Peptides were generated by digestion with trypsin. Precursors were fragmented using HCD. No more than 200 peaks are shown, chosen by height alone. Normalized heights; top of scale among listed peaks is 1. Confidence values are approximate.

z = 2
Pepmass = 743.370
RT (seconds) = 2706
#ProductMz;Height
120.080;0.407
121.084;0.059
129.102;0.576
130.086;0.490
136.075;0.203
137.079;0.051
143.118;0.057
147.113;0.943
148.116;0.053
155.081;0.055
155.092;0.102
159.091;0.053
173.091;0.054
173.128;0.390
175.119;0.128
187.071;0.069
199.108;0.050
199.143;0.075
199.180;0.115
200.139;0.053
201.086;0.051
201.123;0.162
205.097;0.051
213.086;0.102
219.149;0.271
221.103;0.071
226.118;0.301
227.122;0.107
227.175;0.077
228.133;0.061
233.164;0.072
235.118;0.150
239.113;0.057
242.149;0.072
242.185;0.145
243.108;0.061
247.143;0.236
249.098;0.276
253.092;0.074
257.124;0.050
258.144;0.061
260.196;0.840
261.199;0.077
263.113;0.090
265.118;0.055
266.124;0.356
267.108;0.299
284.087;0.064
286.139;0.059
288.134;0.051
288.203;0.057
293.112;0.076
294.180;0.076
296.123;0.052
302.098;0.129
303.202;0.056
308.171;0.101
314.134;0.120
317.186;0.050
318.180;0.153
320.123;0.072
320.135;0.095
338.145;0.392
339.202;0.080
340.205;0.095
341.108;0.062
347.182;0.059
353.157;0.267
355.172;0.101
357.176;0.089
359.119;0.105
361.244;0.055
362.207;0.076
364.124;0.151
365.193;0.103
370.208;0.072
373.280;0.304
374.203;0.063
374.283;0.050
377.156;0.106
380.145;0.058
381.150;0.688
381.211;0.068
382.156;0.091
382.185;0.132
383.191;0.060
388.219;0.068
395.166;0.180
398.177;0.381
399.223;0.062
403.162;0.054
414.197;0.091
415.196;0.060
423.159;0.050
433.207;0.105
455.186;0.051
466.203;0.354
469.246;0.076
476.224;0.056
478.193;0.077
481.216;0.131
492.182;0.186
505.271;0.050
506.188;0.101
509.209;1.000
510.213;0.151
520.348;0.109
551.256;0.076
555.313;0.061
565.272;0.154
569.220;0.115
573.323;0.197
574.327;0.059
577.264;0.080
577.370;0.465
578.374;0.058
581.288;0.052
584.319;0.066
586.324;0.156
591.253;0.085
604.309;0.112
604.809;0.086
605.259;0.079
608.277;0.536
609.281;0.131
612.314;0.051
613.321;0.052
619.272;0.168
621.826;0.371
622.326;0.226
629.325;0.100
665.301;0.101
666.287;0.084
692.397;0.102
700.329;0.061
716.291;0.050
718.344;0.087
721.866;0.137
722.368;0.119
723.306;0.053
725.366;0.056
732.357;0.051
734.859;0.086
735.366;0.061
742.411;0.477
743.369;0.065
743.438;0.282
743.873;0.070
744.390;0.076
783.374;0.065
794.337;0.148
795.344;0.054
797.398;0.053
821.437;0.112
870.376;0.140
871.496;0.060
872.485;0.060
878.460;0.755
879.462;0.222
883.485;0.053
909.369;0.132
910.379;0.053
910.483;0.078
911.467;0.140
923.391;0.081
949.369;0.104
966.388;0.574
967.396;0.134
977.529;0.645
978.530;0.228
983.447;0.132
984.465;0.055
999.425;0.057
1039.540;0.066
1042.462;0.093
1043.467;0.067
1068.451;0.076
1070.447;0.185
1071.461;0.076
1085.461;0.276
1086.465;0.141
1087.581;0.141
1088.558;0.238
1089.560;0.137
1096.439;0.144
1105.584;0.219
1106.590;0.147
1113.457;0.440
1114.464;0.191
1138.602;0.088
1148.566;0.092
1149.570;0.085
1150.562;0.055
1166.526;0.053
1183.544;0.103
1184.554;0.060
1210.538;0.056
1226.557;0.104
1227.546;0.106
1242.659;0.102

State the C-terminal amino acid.
Lysine (K).

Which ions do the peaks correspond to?
147.113: y1; 260.196: y2; 373.280: y3; 520.348: y4; 577.370: y5; 692.397: y6; 821.437: y7; 878.460: y8; 977.529: y9; 1105.584: y10; 621.826: y11++; 381.150: b3; 509.209: b4; 608.277: b5; 665.301: b6; 794.337: b7; 909.369: b8; 455.186: b8++; 966.388: b9; 1113.457: b10; 129.102: y1-H2O; 130.086: y1-NH3; 242.185: y2-H2O; 1087.581: y10-H2O; 1088.558: y10-NH3; 492.182: b4-NH3; 591.253: b5-NH3; 949.369: b9-NH3; 1096.439: b10-NH3; 605.259: b11-NH3++; 353.157: a3; 481.216: a4; 1085.461: a10; 734.859: precursor-NH3++; 743.369: precursor++; 187.071: int(GE); 199.180: int(LL-CO); 200.139: int(QV-CO); 205.097: int(GF); 227.175: int(LL); 228.133: int(QV); 239.113: int(EH-CO); 249.098: int(EH-H2O); 266.124: int(HQ); 267.108: int(EH); 284.087: int(GED-H2O); 286.139: int(VGE); 302.098: int(GED); 318.180: int(GFL); 320.123: int(DGF); 359.119: int(GEDG); 365.193: int(HQV); 377.156: int(EHQ-H2O); 395.166: int(EHQ); 414.197: int(QVGE); 433.207: int(DGFL); 120.080: Imm-F; 121.084: Imm-F M+1; 148.116: y1 M+1; 261.199: y2 M+1; 374.283: y3 M+1; 382.156: b3 M+1; 510.213: b4 M+1; 578.374: y5 M+1; 609.281: b5 M+1; 622.326: y11++ M+1; 735.366: precursor-NH3++ M+1; 743.873: precursor++ M+1; 795.344: b7 M+1; 879.462: y8 M+1; 910.379: b8 M+1; 967.396: b9 M+1; 978.530: y9 M+1; 1086.465: a10 M+1; 1089.560: y10-NH3 M+1; 1106.590: y10 M+1; 1114.464: b10 M+1

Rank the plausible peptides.
(+43.01)-AEHQVGEDGFLLK [near certain]

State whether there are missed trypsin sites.
No missed sites.